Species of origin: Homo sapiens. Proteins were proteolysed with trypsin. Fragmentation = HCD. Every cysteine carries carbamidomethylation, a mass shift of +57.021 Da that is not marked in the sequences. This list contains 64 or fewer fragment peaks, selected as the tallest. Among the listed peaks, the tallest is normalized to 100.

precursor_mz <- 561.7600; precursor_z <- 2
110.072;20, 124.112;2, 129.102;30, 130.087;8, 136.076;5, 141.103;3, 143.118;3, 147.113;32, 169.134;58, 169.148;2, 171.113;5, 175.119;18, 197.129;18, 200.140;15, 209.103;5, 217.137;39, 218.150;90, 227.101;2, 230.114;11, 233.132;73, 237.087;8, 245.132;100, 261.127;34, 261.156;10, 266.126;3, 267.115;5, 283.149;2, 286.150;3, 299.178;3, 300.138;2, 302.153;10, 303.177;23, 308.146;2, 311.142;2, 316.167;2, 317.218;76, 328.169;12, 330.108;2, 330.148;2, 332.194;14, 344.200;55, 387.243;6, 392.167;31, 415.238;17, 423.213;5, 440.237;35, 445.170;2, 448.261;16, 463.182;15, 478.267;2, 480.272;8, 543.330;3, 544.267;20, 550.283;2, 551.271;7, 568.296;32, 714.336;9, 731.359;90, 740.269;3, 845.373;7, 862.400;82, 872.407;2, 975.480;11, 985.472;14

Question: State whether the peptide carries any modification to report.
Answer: Yes. Modification entry: oxidation on M1.

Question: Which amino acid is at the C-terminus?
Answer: Arginine, R.

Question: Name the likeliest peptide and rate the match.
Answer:
1. M(+15.99)LMYQHQR	90%

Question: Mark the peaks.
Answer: y1 at 175.119 | y2 at 303.177 | y3 at 440.237 | y4 at 568.296 | y5 at 731.359 | y6 at 862.400 | y7 at 975.480 | b2 at 261.127 | b3 at 392.167 | y2-NH3 at 286.150 | y3-NH3 at 423.213 | y4-H2O at 550.283 | y4-NH3 at 551.271 | y5-NH3 at 714.336 | y6-NH3 at 845.373 | b2-CH4SO at 197.129 | b3-CH4SO at 328.169 | a2 at 233.132 | imm(H) at 110.072 | imm(Y) at 136.076

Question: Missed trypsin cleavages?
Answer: The peptide contains none.